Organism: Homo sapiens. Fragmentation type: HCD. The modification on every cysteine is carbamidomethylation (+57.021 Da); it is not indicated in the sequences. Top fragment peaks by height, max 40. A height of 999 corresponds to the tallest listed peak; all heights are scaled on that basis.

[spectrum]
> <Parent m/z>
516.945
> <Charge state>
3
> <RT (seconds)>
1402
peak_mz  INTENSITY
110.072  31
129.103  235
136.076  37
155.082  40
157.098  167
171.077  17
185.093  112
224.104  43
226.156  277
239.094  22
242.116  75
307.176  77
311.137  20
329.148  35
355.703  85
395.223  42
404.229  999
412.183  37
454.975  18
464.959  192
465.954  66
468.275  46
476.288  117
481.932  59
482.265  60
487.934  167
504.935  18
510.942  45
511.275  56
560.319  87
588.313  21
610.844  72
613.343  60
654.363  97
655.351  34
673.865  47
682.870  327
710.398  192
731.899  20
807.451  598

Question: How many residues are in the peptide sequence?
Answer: The peptide is 15 residues long.

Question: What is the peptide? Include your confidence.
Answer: SPGSTSPKPPHTLSR (prob. 0.99)

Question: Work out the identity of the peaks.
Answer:
y4 476.288
y5 613.343
y5++ 307.176
y6 710.398
y6++ 355.703
y7 807.451
y7++ 404.229
y8++ 468.275
y10++ 560.319
y11++ 610.844
y12++ 654.363
y13++ 682.870
y14+++ 487.934
b2 185.093
b3 242.116
b4 329.148
y7-H2O++ 395.223
y13-H2O++ 673.865
b3-H2O 224.104
b4-H2O 311.137
b5-H2O 412.183
a2 157.098
precursor-H2O+++ 510.942
int(PG) 155.082
int(PK) 226.156
H immonium 110.072
precursor-H2O+++ isotope 511.275